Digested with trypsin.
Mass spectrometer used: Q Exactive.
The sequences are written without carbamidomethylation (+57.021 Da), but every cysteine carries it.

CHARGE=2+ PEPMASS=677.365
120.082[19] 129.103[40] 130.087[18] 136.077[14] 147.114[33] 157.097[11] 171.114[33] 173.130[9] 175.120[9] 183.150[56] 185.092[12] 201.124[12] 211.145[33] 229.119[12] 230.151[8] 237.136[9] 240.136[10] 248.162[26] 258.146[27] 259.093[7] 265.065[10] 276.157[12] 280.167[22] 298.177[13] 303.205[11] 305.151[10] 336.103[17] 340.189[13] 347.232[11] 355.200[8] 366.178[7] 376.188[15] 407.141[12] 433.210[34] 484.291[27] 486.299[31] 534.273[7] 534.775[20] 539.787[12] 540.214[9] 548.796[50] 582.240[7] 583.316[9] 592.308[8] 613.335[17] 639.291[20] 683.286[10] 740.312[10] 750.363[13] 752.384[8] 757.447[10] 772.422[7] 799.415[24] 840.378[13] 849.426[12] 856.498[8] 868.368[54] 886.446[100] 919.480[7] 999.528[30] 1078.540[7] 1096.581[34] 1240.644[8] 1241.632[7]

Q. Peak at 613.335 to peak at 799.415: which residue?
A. The observed gap, 186.080, agrees with the residue mass of tryptophan (W), 186.079.

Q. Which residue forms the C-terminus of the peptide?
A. Residue: lysine (K).

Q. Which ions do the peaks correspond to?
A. 147.114 is y1 +K; 248.162 is y2 +T; 347.232 is y3 +V; 484.291 is y4 +H; 613.335 is y5 +E; 799.415 is y6 +W; 886.446 is y7 +S; 999.528 is y8 +L; 1096.581 is y9 +P; 548.796 is y9^2; 592.308 is y10^2 +S; 1240.644 is y11 +G; 171.114 is b2 +LG; 258.146 is b3 +S; 355.200 is b4 +P; 129.103 is y1-H2O; 130.087 is y1-NH3; 539.787 is y9-H2O^2; 240.136 is b3-H2O; 230.151 is a3; 157.097 is internal-SP-CO; 173.130 is internal-LS-CO; 183.150 is internal-PL-CO; 185.092 is internal-SP; 201.124 is internal-LS; 211.145 is internal-PL; 237.136 is internal-HV; 280.167 is internal-SPL-H2O; 298.177 is internal-SPL; 366.178 is internal-EHV; 750.363 is internal-PLSWEH

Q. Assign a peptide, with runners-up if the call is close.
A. {"LGSPLSWEHVTK": 0.99}

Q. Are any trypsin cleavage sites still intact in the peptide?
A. No, none.

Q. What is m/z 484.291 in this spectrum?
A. The signal at m/z 484.291 corresponds to y4, namely the last 4 residues (HVTK), charge 1+.

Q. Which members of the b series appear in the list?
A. b2, b3 and b4.

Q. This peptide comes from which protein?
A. Aspartate aminotransferase, mitochondrial (ASP1, P46643), residues 363 to 374 (shared; other genes: 3).